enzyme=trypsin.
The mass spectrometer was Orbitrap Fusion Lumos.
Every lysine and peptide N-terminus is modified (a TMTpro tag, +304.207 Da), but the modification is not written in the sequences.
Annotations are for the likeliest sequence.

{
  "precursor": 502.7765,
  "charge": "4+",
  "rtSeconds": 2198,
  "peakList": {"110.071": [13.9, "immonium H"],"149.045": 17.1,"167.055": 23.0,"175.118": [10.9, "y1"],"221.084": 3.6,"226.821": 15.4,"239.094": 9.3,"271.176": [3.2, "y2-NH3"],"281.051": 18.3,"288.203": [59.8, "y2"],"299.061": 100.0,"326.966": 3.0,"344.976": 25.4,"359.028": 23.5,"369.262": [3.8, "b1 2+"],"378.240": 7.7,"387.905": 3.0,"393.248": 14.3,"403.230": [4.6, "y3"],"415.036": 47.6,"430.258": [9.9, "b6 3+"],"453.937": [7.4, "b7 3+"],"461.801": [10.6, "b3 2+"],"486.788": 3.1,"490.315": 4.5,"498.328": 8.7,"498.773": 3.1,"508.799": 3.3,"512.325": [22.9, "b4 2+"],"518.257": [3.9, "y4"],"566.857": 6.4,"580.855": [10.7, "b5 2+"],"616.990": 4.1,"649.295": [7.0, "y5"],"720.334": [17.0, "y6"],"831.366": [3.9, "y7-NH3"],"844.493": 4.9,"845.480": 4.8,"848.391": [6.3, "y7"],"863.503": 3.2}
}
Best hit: KQGTHQAMDDIR (0.99)
Mods: only the fixed ones; Formula: C72[13C]14H144N22[15N]4O26S; Theoretical neutral mass: 2007.0817 Da; Mass error: -2.4 ppm; Cleavages seen: 10 of 11; Measured neutral mass: 2007.077 Da; Cleavage: one end was not made by the enzyme